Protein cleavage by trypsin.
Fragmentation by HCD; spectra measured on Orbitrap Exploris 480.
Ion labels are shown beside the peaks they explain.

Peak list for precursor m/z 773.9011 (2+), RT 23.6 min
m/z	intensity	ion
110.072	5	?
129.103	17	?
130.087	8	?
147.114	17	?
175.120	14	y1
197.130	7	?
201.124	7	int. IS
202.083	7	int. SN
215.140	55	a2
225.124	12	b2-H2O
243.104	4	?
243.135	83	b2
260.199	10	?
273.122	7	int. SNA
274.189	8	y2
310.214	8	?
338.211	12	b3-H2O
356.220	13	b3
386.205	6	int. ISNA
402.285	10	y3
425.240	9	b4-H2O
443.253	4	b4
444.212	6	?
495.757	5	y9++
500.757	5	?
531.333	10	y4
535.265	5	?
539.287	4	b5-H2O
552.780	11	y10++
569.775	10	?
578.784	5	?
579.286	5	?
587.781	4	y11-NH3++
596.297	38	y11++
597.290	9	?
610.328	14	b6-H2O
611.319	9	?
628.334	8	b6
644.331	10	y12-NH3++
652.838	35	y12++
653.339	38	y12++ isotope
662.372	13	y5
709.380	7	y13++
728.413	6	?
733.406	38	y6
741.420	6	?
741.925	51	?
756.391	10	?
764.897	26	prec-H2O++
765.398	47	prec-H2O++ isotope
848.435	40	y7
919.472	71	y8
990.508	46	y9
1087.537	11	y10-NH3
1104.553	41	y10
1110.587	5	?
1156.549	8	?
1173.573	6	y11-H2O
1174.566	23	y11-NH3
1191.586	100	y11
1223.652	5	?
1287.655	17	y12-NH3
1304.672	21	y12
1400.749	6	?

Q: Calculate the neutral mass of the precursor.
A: 1545.788 Da; that is (m/z − 1.00728) times 2.

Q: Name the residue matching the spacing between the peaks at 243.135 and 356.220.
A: The gap comes to 113.085. The residue that fits is leucine or isoleucine (L/I), residue mass 113.084.

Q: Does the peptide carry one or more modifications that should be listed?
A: No.

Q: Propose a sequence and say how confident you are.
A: ELISNAADAMEKVR (near certain, 99%)

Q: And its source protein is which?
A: Chaperone protein HtpG (htpG, A0A8S0XBU3), residues 35 to 48.

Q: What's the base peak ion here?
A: The peak at m/z 1191.586 is assigned to y11, which represents the last 11 residues (SNAADAMEKVR), charge 1+.

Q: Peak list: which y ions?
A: y1, y2, y3, y4, y5, y6, y7, y8, y9, y10, y11, y12 and y13.